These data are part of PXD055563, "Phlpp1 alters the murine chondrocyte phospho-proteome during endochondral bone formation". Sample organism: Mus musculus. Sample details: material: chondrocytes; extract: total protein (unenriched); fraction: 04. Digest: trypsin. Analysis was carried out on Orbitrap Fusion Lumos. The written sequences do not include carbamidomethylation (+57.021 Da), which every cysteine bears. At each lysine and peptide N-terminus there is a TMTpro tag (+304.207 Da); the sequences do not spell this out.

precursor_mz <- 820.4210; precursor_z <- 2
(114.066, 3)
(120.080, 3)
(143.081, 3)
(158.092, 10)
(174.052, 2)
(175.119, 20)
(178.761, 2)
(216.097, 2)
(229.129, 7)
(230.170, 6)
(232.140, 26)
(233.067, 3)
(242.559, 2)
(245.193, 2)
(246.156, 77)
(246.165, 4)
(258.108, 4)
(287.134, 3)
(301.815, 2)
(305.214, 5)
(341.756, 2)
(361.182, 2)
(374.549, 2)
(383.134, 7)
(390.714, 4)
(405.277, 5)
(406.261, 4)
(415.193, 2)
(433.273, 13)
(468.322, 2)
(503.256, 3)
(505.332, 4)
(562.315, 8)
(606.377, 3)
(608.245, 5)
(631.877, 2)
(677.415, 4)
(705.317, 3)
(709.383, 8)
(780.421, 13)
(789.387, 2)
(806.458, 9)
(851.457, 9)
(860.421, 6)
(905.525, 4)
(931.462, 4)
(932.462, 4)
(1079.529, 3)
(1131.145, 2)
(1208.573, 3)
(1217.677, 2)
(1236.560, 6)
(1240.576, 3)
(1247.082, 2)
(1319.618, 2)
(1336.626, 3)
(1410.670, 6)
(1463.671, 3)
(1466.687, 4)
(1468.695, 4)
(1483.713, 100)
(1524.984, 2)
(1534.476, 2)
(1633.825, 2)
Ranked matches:
* QEFAASQAAADAR (confidence 0.99)
Molecular formula: C63[13C]7H111N19[15N]2O24 | Matched intensity: 45% | Neutral mass: 1638.827 Da
Assigned peaks: 120.080 immonium F | 143.081 int AA | 158.092 y1-NH3 | 175.119 y1 | 216.097 int SQ | 229.129 y2-NH3 | 246.156 y2 | 258.108 int AAD | 287.134 int ASQ | 305.214 whole tag | 361.182 y3 | 405.277 a1 | 415.193 y4-NH3 | 433.273 b1 | 503.256 y5 | 562.315 b2 | 709.383 b3 | 780.421 b4 | 789.387 y8 | 851.457 b5 | 860.421 y9 | 931.462 y10 | 932.462 y10 M+1